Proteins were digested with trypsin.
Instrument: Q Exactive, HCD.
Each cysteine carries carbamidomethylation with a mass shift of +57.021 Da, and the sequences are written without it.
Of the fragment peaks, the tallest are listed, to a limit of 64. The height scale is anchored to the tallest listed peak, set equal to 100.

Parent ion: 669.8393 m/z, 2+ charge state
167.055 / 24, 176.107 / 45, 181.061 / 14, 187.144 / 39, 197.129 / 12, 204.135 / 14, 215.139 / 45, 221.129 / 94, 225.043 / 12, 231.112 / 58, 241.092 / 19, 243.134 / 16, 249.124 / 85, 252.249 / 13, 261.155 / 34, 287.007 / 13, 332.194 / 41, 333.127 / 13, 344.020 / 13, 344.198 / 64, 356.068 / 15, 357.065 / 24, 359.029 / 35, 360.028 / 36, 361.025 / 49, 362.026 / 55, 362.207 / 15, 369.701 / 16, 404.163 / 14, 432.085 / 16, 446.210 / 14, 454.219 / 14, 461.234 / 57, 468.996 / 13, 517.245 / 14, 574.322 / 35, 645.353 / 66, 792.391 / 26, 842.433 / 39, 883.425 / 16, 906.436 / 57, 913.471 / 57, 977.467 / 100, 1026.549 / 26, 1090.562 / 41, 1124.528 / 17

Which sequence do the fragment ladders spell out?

The precursor at m/z 669.8393 with charge 2+ has a neutral mass of 1337.664 Da.

y fragments, read from the C-terminus, starting with one water and one proton (19.018):
y2 204.135: +185.117 = tentatively G + K, order unknown
y3 261.155: +57.020 = G
y4 332.194: +71.039 = A
y5 461.234: +129.040 = E
y6 574.322: +113.088 = L/I
y7 645.353: +71.031 = A
y8 792.391: +147.038 = M(+15.99)
y9 906.436: +114.045 = N
y10 977.467: +71.031 = A
y11 1090.562: +113.095 = L/I
What remains between the final y ion and the whole peptide (MH+)? 248.11 = tentatively F + T, order unknown

b fragments, read from the N-terminus, starting with one proton (1.007):
b2 249.124: +248.117 = tentatively F + T, order unknown
b3 362.207: +113.083 = L/I

Putting the steps together: (248.117 Da)LANM[Oxidation]ALEAG(185.117 Da). This is not a full sequence. Leu and Ile weigh the same, so both are written L.

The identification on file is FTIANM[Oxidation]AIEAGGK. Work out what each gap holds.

248.117 Da is FT, whose residues add up to 248.116.
185.117 Da is GK, whose residues add up to 185.116.
The whole peptide comes to 1337.665 Da, against 1337.664 measured.

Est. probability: 0.99
Peak assignments: 977.47 -> y(10); 221.13 -> a(2); 249.12 -> b(2); 645.35 -> y(7); 344.20 -> b(3)-H2O; 231.11 -> b(2)-H2O; 461.23 -> y(5); 913.47 -> y(10)-CH4SO; 906.44 -> y(9); 215.14 -> internal TI; 332.19 -> y(4); 1090.56 -> y(11); 187.14 -> internal TI-CO; 842.43 -> y(9)-CH4SO; 574.32 -> y(6); 261.16 -> y(3); 792.39 -> y(8); 243.13 -> internal IE; 362.21 -> b(3); 446.21 -> internal IANM[Oxidation]; 204.14 -> y(2); 197.13 -> internal TI-H2O